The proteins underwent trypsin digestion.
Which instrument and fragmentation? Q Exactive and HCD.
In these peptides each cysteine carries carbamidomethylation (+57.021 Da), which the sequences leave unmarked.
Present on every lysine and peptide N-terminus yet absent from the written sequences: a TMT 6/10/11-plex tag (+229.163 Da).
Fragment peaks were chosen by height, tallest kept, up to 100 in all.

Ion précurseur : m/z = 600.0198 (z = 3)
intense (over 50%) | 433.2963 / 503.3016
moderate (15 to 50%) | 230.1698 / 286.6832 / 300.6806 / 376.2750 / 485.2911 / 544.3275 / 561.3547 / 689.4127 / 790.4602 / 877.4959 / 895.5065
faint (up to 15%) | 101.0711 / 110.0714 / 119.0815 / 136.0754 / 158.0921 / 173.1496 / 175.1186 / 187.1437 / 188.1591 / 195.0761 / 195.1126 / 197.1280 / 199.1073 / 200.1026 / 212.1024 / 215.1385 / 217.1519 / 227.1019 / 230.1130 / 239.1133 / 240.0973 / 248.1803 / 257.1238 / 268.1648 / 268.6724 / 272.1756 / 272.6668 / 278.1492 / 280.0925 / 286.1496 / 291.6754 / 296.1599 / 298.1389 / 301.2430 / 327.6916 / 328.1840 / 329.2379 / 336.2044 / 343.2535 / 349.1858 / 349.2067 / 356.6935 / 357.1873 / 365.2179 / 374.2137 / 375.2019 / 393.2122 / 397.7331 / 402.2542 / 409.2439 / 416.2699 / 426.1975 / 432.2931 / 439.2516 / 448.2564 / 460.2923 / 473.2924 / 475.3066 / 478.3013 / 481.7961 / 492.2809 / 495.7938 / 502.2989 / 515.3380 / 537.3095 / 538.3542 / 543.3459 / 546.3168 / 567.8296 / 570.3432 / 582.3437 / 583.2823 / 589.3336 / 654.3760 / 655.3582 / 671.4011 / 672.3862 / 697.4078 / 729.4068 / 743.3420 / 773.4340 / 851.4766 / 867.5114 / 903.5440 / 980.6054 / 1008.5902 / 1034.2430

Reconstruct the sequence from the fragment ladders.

The precursor, m/z 600.0198 with charge state 3+, has neutral mass 1797.038 Da.

Beginning at water plus a proton (19.018), read the y ions from the C-terminus:
y1 376.2750: +357.2572 = K(+229.16)
y2 433.2963: +57.0213 = G
y3 561.3547: +128.0584 = Q
y4 689.4127: +128.0580 = Q
y5 790.4602: +101.0475 = T
y6 903.5440: +113.0838 = L/I
From the final y ion to the full peptide (MH+): 894.50 = an unresolved gap

The b series is read from the N-terminus and starts from a proton (1.007):
b1 329.2379: +328.2306 = V with the terminal +229.16
b2 416.2699: +87.0320 = S
b3 503.3016: +87.0317 = S
b5 697.4078: +194.1062 = tentatively P + P
b7 895.5065: +198.0987 = a gap that could be P + T
b8 1008.5902: +113.0837 = L/I

Together the steps give VSS[194.1062][198.0987]LTQQGK, with each open stretch written as its mass. L is written for L/I.

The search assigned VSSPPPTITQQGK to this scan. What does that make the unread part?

194.1062 = PP (calculated 194.106)
198.0987 = PT (calculated 198.100)
Its calculated mass is 1797.040 Da, and the precursor gives 1797.038.

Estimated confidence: 99%
Peak assignments: imm Q (101.0711), int(TI-CO) (187.1437), int(PP) (195.1126), int(TI-H2O) (197.1280), int(PT) (199.1073), int(TQ-H2O) (212.1024), int(TI) (215.1385), y2++ (217.1519), int(TQ) (230.1130), cleaved tag (230.1698), int(QQ) (257.1238), y3-NH3++ (272.6668), int(PPT-H2O) (278.1492), int(PPT) (296.1599), a1+ (301.2430), b1+ (329.2379), y1+ (376.2750), int(PPPT) (393.2122), int(PPTI) (409.2439), b2+ (416.2699), y2+ (433.2963), a3+ (475.3066), b3-H2O+ (485.2911), b3+ (503.3016), y3-H2O+ (543.3459), y3-NH3+ (544.3275), y3+ (561.3547), b4-H2O+ (582.3437), y4-H2O+ (671.4011), y4-NH3+ (672.3862), y4+ (689.4127), b5+ (697.4078), y5-NH3+ (773.4340), y5+ (790.4602), a7+ (867.5114), b7-H2O+ (877.4959), b7+ (895.5065), y6+ (903.5440), b8+ (1008.5902)